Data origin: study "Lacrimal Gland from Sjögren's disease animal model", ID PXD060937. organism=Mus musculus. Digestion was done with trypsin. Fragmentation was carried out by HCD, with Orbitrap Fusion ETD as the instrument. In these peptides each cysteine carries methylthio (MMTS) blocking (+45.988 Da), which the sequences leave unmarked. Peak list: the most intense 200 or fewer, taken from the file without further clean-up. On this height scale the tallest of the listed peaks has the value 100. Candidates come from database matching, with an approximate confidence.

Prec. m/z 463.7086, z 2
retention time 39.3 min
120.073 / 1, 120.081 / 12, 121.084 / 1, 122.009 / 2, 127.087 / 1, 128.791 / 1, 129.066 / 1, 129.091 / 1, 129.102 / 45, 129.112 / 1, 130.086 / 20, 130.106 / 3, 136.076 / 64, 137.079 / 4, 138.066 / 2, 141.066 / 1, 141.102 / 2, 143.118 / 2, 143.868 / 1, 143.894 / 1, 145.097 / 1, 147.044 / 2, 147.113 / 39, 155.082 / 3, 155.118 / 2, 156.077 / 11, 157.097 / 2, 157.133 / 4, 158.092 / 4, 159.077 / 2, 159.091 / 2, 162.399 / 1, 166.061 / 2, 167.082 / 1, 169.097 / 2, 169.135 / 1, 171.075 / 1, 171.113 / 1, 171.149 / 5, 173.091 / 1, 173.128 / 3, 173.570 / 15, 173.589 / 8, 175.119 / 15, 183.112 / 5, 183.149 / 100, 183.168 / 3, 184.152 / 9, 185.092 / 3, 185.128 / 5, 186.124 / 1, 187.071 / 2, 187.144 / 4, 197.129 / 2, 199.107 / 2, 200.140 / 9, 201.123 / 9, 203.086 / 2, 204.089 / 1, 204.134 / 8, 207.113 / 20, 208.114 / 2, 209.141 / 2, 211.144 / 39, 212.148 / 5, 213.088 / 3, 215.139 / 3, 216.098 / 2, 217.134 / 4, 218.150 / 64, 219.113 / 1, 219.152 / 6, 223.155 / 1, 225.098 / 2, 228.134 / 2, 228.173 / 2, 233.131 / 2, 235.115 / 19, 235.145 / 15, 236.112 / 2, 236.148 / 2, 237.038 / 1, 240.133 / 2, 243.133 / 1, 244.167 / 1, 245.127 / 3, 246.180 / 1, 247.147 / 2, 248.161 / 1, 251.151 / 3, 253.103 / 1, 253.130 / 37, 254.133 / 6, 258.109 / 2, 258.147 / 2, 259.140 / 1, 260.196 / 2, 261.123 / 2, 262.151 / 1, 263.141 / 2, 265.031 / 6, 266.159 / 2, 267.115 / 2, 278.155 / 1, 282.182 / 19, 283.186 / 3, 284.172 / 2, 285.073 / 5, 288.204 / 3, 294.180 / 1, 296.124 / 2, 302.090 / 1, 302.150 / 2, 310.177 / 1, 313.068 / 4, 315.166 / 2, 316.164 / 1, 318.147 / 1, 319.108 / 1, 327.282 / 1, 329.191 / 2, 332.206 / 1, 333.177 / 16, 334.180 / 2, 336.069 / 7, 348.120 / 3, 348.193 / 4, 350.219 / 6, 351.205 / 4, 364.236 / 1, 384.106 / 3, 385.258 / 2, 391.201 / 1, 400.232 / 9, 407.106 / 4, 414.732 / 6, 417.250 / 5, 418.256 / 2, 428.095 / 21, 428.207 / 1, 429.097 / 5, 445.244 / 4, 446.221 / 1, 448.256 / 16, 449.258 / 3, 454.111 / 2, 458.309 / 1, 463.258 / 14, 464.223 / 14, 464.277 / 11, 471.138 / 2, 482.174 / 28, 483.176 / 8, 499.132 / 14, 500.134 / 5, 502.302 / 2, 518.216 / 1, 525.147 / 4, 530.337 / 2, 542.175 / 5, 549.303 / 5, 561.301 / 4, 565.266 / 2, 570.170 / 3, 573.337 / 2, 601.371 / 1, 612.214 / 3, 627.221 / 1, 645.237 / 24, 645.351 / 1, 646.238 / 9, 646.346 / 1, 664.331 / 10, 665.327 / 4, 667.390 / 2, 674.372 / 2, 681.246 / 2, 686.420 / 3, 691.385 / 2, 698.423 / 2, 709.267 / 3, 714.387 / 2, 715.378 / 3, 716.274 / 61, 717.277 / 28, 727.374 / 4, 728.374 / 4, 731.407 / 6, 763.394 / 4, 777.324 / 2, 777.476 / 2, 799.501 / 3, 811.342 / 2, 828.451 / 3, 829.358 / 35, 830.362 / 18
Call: PLAYCDAK
Confidence in the match: 0.99
PTMs: only the fixed ones
Precursor error: -1.2 ppm
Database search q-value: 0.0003
Measured neutral mass: 925.403 Da
Residues the ladder does not order: none
Assignments: 147.113 y_1, 218.150 y_2, 333.177 y_3, 482.174 y_4, 645.237 y_5, 716.274 y_6, 829.358 y_7, 211.144 b_2, 282.182 b_3, 445.244 b_4, 709.267 b_6, 129.102 y_1-H2O, 130.086 y_1-NH3, 200.140 y_2-H2O, 201.123 y_2-NH3, 315.166 y_3-H2O, 627.221 y_5-H2O, 811.342 y_7-H2O, 183.149 a_2, 417.250 a_4, 157.133 internal LA-CO, 159.077 internal DA-CO, 185.128 internal LA, 187.071 internal DA, 237.038 internal CD-CO, 265.031 internal CD, 285.073 internal YC-CO, 313.068 internal YC, 336.069 internal CDA, 348.193 internal LAY, 384.106 internal AYC, 428.095 internal YCD, 499.132 internal AYCD, 136.076 immonium Y, 130.106 y_1-H2O 13C, 137.079 immonium Y 13C, 184.152 a_2 13C, 212.148 b_2 13C, 219.152 y_2 13C, 283.186 b_3 13C, 334.180 y_3 13C, 418.256 a_4 13C, 429.097 internal YCD 13C, 483.176 y_4 13C, 500.134 internal AYCD 13C, 646.238 y_5 13C, 717.277 y_6 13C, 830.362 y_7 13C